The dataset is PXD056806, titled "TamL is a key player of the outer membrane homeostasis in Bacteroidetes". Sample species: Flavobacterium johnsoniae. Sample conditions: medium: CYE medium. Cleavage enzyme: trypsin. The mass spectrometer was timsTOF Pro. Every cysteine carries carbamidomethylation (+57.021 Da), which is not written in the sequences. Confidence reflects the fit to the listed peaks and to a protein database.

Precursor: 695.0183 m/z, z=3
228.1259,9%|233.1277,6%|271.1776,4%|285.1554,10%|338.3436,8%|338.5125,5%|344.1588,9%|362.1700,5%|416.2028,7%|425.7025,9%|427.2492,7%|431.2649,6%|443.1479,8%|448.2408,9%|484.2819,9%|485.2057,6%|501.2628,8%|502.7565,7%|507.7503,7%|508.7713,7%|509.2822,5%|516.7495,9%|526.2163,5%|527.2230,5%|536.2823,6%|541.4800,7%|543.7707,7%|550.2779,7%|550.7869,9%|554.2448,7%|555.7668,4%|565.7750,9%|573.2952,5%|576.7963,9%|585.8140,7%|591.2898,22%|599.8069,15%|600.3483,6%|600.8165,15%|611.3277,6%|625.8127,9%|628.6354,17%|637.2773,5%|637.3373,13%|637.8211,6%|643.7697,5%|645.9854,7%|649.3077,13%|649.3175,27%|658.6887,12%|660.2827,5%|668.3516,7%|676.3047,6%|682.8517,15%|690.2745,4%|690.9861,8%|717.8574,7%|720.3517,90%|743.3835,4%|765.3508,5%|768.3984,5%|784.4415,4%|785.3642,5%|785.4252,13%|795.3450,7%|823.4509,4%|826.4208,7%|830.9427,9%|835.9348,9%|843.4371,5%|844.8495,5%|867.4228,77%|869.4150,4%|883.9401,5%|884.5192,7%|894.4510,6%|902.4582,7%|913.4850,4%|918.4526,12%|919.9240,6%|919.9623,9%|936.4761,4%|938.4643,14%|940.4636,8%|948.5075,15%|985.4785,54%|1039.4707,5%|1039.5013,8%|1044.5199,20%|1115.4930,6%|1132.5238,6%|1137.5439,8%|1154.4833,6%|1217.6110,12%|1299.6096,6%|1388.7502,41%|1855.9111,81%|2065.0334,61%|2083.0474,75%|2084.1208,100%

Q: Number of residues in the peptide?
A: Peptide length = 19 residues.

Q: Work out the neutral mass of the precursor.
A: The expression (m/z − 1.00728) × 3 evaluates to 2082.033 Da.

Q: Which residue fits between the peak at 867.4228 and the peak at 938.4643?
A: The residue matching the gap of 71.0415 is alanine (A), residue mass 71.0371.

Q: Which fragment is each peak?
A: {"a3": 271.18, "internal PYT-H2O": 344.16, "internal PYT": 362.17, "y8-NH3^2": 425.70, "y4": 448.24, "b5-NH3": 526.22, "b10^2": 573.30, "b11-H2O^2": 599.81, "y6": 649.32, "b13^2": 717.86, "y7": 720.35, "y15-H2O^2": 826.42, "y8": 867.42, "y16-H2O^2": 883.94, "y17-NH3^2": 919.96, "y9": 938.46, "y18^2": 985.48, "y10": 1039.50, "b9": 1044.52, "y12": 1299.61, "y17": 1855.91}

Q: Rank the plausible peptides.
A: INADEKLPYTAFANSDSVK
Posterior probability: 0.99

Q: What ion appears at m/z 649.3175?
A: For m/z 649.3175, the assignment is y6: the last 6 residues (NSDSVK), charge 1+.